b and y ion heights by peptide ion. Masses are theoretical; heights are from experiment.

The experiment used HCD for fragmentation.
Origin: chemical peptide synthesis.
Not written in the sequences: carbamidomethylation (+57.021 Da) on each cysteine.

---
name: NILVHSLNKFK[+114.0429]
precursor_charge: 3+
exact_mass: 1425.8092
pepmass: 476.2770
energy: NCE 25
mz: [228.13, 261.16, 341.22, 408.22, 425.74, 446.26, 494.27, 536.32, 543.81, 600.35, 650.36, 656.89, 664.38, 763.45, 850.48, 987.54]
rel: [14, 5, 2, 4, 1, 8, 32, 2, 18, 100, 8, 12, 2, 4, 12, 3]
ann: ["b2", "y1", "b3", "y2", "y6++", "b8++", "y7++", "y3", "y8++", "y9++", "y4", "y10++", "b6", "y5", "y6", "y7"]

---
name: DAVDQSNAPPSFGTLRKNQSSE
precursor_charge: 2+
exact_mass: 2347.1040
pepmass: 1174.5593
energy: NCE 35
mz: [187.07, 235.09, 286.14, 401.17, 450.18, 529.23, 564.23, 616.26, 677.34, 692.32, 725.87, 730.30, 774.39, 801.34, 809.91, 848.42, 866.93, 892.95, 898.39, 910.45, 949.97, 961.51, 974.48, 1014.00, 1031.99, 1062.55, 1081.53, 1101.03, 1117.05, 1119.58, 1266.64, 1353.68, 1450.73, 1547.78, 1618.82]
rel: [33, 2, 32, 31, 3, 14, 2, 16, 2, 8, 17, 7, 100, 43, 10, 12, 4, 1, 2, 8, 2, 6, 10, 4, 8, 4, 3, 2, 4, 22, 7, 5, 13, 23, 2]
ann: ["b2", "y2", "b3", "b4", "y4", "b5", "y5", "b6", "y12++", "y6", "y13++", "b7", "y14++", "b8", "y15++", "y7", "y16++", "b17++", "b9", "y17++", "b18++", "y8", "y18++", "b19++", "y19++", "y9", "y20++", "b21++", "y21++", "y10", "y11", "y12", "y13", "y14", "y15"]

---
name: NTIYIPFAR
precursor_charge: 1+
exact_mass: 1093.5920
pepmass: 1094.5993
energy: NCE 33
mz: [175.12, 216.10, 329.18, 490.28, 492.25, 603.36, 605.33]
rel: [61, 25, 100, 100, 97, 17, 13]
ann: ["y1", "b2", "b3", "y4", "b4", "y5", "b5"]

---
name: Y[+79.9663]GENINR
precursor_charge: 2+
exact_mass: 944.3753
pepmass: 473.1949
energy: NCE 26
mz: [175.12, 289.16, 301.06, 323.17, 402.25, 430.10, 516.29, 544.14, 645.33, 657.23, 702.35, 771.27]
rel: [22, 100, 44, 2, 40, 16, 80, 18, 30, 16, 45, 2]
ann: ["y1", "y2", "b2", "y5++", "y3", "b3", "y4", "b4", "y5", "b5", "y6", "b6"]

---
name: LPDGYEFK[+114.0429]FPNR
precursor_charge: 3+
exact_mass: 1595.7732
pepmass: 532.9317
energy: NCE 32
mz: [175.12, 193.61, 211.14, 267.15, 289.16, 326.17, 383.19, 386.21, 388.21, 461.75, 533.28, 546.26, 607.80, 636.31, 675.30, 693.83, 742.35, 775.42, 822.37, 922.49, 1051.53, 1064.50, 1271.62, 1386.64]
rel: [8, 7, 3, 7, 6, 2, 2, 100, 5, 4, 80, 4, 1, 1, 8, 2, 13, 15, 5, 10, 6, 2, 3, 2]
ann: ["y1", "y3++", "b2", "y4++", "y2", "b3", "b4", "y3", "y5++", "y6++", "y4", "b5", "y8++", "y9++", "b6", "y10++", "y11++", "y5", "b7", "y6", "y7", "b8", "y9", "y10"]

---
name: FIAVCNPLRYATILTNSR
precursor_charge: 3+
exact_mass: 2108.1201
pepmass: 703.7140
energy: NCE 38
mz: [175.12, 261.16, 262.15, 332.20, 376.19, 477.24, 590.33, 702.90, 703.41, 759.92, 804.46, 839.94, 867.47, 875.49, 889.47, 924.99, 981.53, 1038.56]
rel: [24, 31, 2, 15, 4, 8, 12, 16, 47, 9, 12, 29, 3, 7, 25, 100, 6, 14]
ann: ["y1", "b2", "y2", "b3", "y3", "y4", "y5", "y12++", "y6", "y13++", "y7", "y14++", "b15++", "y8", "y15++", "y16++", "y17++", "y9"]

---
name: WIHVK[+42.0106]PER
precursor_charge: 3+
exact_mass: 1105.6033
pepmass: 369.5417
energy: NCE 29
mz: [175.12, 201.11, 304.16, 335.70, 401.21, 404.23, 437.23, 460.77, 536.30, 571.32, 670.39, 807.45]
rel: [34, 9, 7, 1, 100, 96, 9, 23, 25, 54, 87, 6]
ann: ["y1", "y3++", "y2", "y5++", "y3", "y6++", "b3", "y7++", "b4", "y4", "y5", "y6"]

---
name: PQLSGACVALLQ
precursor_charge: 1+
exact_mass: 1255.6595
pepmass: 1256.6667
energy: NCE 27
mz: [147.08, 226.12, 260.16, 339.20, 373.24, 426.23, 444.28, 483.26, 543.35, 554.29, 703.38, 714.32, 774.42, 813.39, 831.44, 884.43, 918.47, 997.51, 1031.56, 1110.60]
rel: [1, 13, 2, 23, 2, 15, 2, 6, 1, 31, 7, 35, 1, 59, 2, 78, 4, 100, 5, 70]
ann: ["y1", "b2", "y2", "b3", "y3", "b4", "y4", "b5", "y5", "b6", "y6", "b7", "y7", "b8", "y8", "b9", "y9", "b10", "y10", "b11"]

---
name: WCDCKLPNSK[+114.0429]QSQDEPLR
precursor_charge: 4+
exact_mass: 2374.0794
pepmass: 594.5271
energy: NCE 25
mz: [175.12, 193.13, 288.20, 315.17, 347.12, 375.64, 379.20, 385.26, 422.71, 432.18, 462.14, 468.54, 480.71, 486.74, 504.92, 511.23, 514.30, 537.73, 540.24, 542.61, 581.24, 582.93, 585.31, 607.81, 621.27, 622.17, 629.33, 638.65, 651.33, 664.28, 677.00, 702.31, 708.35, 730.34, 750.27, 756.87, 757.38, 766.34, 809.86, 813.42, 844.42, 863.35, 877.46, 931.40, 972.47, 1074.45, 1301.64]
rel: [11, 8, 3, 2, 23, 4, 6, 76, 7, 12, 7, 4, 2, 3, 24, 4, 40, 4, 12, 5, 6, 8, 5, 7, 10, 4, 100, 20, 13, 6, 61, 4, 11, 68, 9, 98, 82, 5, 3, 9, 29, 13, 3, 1, 9, 2, 1]
ann: ["y1", "y3++", "y2", "y5++", "b2", "b5++", "y6++", "y3", "y7++", "b6++", "b3", "b10+++", "b7++", "y8++", "y12+++", "b11+++", "y4", "b8++", "b12+++", "y13+++", "b9++", "b13+++", "y14+++", "y9++", "b14+++", "b4", "y5", "y15+++", "y10++", "b15+++", "y16+++", "b10++", "y11++", "y17+++", "b5", "y12++", "y6", "b11++", "b12++", "y13++", "y7", "b6", "y14++", "b14++", "y8", "b8", "y10"]

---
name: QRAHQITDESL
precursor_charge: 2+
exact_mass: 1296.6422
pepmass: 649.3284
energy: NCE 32
mz: [132.10, 219.13, 285.17, 311.16, 348.18, 356.20, 367.71, 418.23, 475.74, 493.26, 540.27, 564.25, 583.78, 621.32, 734.41, 835.45, 950.48, 1013.49, 1079.52, 1166.55]
rel: [17, 29, 6, 66, 5, 6, 28, 18, 100, 44, 83, 6, 33, 52, 49, 20, 26, 4, 18, 4]
ann: ["y1", "y2", "b2", "b5++", "y3", "b3", "b6++", "b7++", "b8++", "b4", "b9++", "y5", "b10++", "b5", "b6", "b7", "b8", "y9", "b9", "b10"]

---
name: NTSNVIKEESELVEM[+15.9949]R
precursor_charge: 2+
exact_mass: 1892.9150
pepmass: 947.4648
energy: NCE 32
mz: [175.12, 216.10, 303.13, 322.15, 417.17, 451.20, 516.24, 550.27, 629.33, 633.31, 663.35, 689.85, 796.40, 839.92, 879.42, 886.46, 890.44, 1008.47, 1015.51, 1137.51, 1231.58, 1265.60, 1344.66, 1378.69, 1477.76, 1572.78]
rel: [14, 56, 11, 23, 44, 16, 100, 8, 19, 8, 14, 5, 7, 11, 20, 16, 6, 22, 10, 47, 7, 59, 5, 36, 5, 5]
ann: ["y1", "b2", "b3", "y2", "b4", "y3", "b5", "y4", "b6", "y10++", "y5", "y11++", "y13++", "y14++", "y7", "b8", "y15++", "y8", "b9", "y9", "b11", "y10", "b12", "y11", "y12", "b14"]